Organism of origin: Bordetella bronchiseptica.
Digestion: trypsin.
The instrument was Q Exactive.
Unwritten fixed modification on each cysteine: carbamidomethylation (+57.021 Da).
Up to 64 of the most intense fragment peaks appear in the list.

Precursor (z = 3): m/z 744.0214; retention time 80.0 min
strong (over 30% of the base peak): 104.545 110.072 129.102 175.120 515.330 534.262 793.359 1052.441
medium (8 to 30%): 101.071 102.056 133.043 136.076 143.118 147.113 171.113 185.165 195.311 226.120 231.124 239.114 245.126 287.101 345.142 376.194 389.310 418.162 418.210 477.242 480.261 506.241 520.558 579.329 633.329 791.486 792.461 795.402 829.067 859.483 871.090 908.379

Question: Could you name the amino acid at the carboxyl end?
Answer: Arginine [R].

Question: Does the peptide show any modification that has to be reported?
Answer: No reportable modification.

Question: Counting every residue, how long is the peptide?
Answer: It contains 22 residues.

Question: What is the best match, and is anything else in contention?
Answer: DKHVVVIGGGDTGSDCVGTSNR (confidence 98%)

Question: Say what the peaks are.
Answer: y1 = 175.120 | y3 = 376.194 | y4 = 477.242 | y5 = 534.262 | y6 = 633.329 | y7 = 793.359 | y8 = 908.379 | y10 = 1052.441 | b4 = 480.261 | b5 = 579.329 | b7 = 791.486 | b2-H2O = 226.120 | internal-IG-CO = 143.118 | internal-IG = 171.113 | internal-GGGD = 287.101 | imm(H) = 110.072 | imm(C(cam)) = 133.043

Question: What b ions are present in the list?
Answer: b4, b5 and b7.